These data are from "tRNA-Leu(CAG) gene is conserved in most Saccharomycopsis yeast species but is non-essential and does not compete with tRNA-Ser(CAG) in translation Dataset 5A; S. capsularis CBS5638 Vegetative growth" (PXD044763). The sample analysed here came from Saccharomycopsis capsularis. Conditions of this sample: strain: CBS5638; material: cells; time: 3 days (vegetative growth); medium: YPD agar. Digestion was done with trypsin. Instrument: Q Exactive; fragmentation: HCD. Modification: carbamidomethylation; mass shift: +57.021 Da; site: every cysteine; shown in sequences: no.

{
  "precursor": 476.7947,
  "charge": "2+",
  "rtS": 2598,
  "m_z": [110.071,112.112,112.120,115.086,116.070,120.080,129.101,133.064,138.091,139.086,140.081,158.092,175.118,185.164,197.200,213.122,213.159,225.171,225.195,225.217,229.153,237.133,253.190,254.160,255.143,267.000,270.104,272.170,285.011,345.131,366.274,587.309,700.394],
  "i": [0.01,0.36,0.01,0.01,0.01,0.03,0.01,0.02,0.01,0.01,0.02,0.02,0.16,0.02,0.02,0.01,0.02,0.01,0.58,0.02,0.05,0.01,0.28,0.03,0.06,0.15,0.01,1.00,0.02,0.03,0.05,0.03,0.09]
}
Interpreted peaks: y1 at 175.118, y2 at 272.170, y5 at 587.309, y6 at 700.394, b2 at 253.190, b3 at 366.274, y1-17 at 158.092, y2-18 at 254.160, y2-17 at 255.143, a1 at 112.112, a2 at 225.195, internal IV-28 at 185.164, internal IV at 213.159
Match: [Delta:H(2)C(2)]-LIIVTDPR
How sure: 0.90
Not ruled out: none close
Monoisotopic mass: 951.5753 Da
Protein match: Small ribosomal subunit protein uS2 (RPS0, A0AAV5QVG1)
Protein positions: 120-127
Observed mass: 951.575 Da